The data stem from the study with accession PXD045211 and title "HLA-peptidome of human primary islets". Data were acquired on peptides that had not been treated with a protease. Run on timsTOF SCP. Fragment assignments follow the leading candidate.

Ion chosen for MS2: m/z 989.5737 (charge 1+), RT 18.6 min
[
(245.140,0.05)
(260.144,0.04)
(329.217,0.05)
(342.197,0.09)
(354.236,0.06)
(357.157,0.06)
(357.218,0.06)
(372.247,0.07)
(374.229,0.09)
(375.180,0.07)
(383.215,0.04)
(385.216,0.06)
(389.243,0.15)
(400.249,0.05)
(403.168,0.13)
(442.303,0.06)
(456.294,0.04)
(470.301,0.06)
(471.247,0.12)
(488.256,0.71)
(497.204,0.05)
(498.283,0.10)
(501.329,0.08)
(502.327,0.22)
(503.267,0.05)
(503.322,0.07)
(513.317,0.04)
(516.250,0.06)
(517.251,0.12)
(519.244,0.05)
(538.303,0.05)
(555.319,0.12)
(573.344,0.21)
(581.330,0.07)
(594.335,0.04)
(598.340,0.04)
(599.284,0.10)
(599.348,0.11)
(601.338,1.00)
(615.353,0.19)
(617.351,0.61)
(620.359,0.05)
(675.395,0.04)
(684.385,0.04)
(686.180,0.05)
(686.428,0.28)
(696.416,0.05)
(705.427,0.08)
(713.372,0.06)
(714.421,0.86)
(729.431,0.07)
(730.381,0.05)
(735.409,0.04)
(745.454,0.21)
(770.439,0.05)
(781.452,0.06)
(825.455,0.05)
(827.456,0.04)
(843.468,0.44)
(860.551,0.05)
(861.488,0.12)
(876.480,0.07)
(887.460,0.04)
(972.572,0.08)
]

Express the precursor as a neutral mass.
The expression (m/z − 1.00728) × 1 evaluates to 988.566 Da.

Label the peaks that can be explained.
y_3 +LEK	389.243
y_4 +I	502.327
y_5 +D	617.351
y_6 +K	745.454
y_7 +M	876.480
b_2 +IM	245.140
b_4 +KD	488.256
b_5 +I	601.338
b_6 +L	714.421
b_7 +E	843.468
y_5-H2O	599.348
b_6-H2O	696.416
b_7-H2O	825.455
a_5	573.344
a_6	686.428
precursor-NH3	972.572
int. MK	260.144
int. KDI	357.218
int. KDIL	470.301
int. DILE	471.247
y_4 isotope	503.322

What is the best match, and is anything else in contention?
{"IMKDILEK": 0.98}

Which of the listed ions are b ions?
b2, b4, b5, b6 and b7.

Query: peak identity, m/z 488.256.
At m/z 488.256: b_4, corresponding to the first 4 residues (IMKD), charge 1+.

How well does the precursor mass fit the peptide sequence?
That is an error of +3.8 ppm, since the calculated m/z is 989.5700.